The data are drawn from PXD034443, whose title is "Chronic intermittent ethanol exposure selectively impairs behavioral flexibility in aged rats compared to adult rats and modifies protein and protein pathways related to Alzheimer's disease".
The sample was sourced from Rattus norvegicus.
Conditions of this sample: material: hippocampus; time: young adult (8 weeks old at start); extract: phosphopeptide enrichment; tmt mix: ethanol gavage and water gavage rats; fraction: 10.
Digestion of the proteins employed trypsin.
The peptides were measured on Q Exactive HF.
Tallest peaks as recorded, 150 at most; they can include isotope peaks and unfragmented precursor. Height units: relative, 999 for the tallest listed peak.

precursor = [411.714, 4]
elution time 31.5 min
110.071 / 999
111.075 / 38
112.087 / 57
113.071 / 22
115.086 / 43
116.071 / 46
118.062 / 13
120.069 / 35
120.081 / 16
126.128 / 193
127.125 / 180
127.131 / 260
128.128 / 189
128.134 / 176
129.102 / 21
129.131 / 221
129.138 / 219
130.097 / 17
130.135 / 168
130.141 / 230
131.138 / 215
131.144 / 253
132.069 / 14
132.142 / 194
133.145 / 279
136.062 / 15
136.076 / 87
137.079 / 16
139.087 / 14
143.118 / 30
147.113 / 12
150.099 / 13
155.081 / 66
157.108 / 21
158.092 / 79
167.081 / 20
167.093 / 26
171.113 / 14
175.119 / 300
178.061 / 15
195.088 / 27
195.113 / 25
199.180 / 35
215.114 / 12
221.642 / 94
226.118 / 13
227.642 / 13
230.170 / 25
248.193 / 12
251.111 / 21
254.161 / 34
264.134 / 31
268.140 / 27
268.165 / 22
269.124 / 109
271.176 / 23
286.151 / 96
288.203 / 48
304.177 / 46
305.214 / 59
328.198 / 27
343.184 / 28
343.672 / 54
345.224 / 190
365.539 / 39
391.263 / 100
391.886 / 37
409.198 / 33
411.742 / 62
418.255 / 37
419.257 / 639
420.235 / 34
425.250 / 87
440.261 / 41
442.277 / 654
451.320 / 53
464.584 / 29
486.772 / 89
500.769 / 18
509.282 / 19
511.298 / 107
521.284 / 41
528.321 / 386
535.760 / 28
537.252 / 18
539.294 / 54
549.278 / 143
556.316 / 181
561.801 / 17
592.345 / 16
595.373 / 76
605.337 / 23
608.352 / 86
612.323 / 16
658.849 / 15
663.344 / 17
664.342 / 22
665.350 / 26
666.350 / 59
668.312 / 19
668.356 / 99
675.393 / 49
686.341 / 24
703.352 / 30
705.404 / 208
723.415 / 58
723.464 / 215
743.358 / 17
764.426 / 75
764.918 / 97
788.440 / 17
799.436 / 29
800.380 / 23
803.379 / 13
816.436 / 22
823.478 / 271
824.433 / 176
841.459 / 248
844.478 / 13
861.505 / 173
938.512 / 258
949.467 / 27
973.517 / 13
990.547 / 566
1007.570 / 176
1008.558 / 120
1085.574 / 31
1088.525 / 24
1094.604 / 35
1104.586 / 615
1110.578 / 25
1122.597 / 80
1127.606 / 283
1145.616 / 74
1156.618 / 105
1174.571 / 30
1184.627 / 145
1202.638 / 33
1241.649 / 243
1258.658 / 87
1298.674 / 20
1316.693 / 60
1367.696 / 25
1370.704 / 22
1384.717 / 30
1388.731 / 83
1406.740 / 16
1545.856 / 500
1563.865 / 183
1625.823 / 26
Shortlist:
1. (tmtpro)-GGHERPPS(ph)PGLR (confidence 0.99)
Modified residues: a TMTpro tag on the N-terminus and phosphorylation on S8
Calculated monoisotopic mass: 1642.8265 Da
Intensity explained: 68%
Cleavages seen: 9 of 11
From protein: Pleckstrin homology-like domain, family B, member 1 (Phldb1, A0ABK0LXJ5)
Location: 433-444
Annotated peaks:
* 110.071 = H immonium
* 111.075 = H immonium M+1
* 112.087 = R-NH3 immonium
* 126.128 = reporter ion
* 127.125 = reporter ion
* 127.131 = reporter ion
* 128.128 = reporter ion
* 128.134 = reporter ion
* 129.131 = reporter ion
* 129.138 = reporter ion
* 130.135 = reporter ion
* 130.141 = reporter ion
* 131.138 = reporter ion
* 131.144 = reporter ion
* 132.142 = reporter ion
* 133.145 = reporter ion
* 143.118 = int GL-CO
* 155.081 = int PG
* 157.108 = y1-H2O
* 158.092 = y1-NH3
* 167.093 = int GH-CO
* 171.113 = int GL
* 175.119 = y1
* 195.088 = int GH
* 195.113 = int PP
* 221.642 = y4^2
* 254.161 = int RP
* 268.140 = int ER-H2O
* 268.165 = int PGL
* 271.176 = y2-NH3
* 286.151 = int ER
* 288.203 = y2
* 305.214 = intact tag
* 328.198 = y3-NH3
* 343.184 = b4^2
* 345.224 = y3
* 391.263 = a2
* 409.198 = y10^3
* 419.257 = b2
* 425.250 = y4-NH3
* 442.277 = y4
* 509.282 = b7-H2O^2
* 511.298 = y5-H3PO4
* 528.321 = a3
* 535.760 = y9-H2O^2
* 556.316 = b3
* 608.352 = y6-H3PO4
* 705.404 = y7-H3PO4
* 803.379 = y7
* 824.433 = b5-NH3
* 841.459 = b5
* 861.505 = y8-H3PO4
* 938.512 = b6
* 990.547 = y9-H3PO4
* 1088.525 = y9
* 1104.586 = b8-H3PO4
* 1127.606 = y10-H3PO4
* 1184.627 = y11-H3PO4
* 1258.658 = b10-H3PO4